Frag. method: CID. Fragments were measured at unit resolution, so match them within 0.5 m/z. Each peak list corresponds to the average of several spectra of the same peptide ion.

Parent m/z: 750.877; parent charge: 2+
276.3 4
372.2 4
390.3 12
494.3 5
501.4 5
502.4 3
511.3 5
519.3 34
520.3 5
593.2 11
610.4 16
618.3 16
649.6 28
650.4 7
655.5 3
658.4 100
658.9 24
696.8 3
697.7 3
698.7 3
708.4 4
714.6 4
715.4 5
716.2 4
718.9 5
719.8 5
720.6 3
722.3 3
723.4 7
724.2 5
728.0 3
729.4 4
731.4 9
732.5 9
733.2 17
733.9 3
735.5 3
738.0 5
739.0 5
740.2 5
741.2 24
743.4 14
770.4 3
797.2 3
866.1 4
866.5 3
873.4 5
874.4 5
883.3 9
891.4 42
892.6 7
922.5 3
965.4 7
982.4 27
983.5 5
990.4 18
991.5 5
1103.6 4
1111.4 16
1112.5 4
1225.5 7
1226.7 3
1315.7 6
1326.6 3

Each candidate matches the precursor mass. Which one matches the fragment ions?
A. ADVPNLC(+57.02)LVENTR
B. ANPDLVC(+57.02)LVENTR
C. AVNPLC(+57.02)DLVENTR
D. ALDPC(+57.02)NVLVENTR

B; ANPDLVC(+57.02)LVENTR. The counts of b and y ions that match are 15 for A, 19 for B, 13 for C and 13 for D.

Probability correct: 0.99
Peak annotations:
- 276.3: y2
- 390.3: y3
- 519.3: y4
- 618.3: y5
- 731.4: y6
- 891.4: y7
- 990.4: y8
- 1103.6: y9
- 1315.7: y11
- 658.4: y11^2+
- 715.4: y12^2+
- 511.3: b5
- 610.4: b6
- 770.4: b7
- 883.3: b8
- 982.4: b9
- 1111.4: b10
- 1225.5: b11
- 1326.6: b12
- 372.2: y3-H2O
- 873.4: y7-H2O
- 649.6: y11-H2O^2+
- 494.3: b5-NH3
- 593.2: b6-NH3
- 866.5: b8-NH3
- 965.4: b9-NH3
- 520.3: y4 isotope
- 892.6: y7 isotope
- 983.5: b9 isotope
- 991.5: y8 isotope
- 1112.5: b10 isotope
- 1226.7: b11 isotope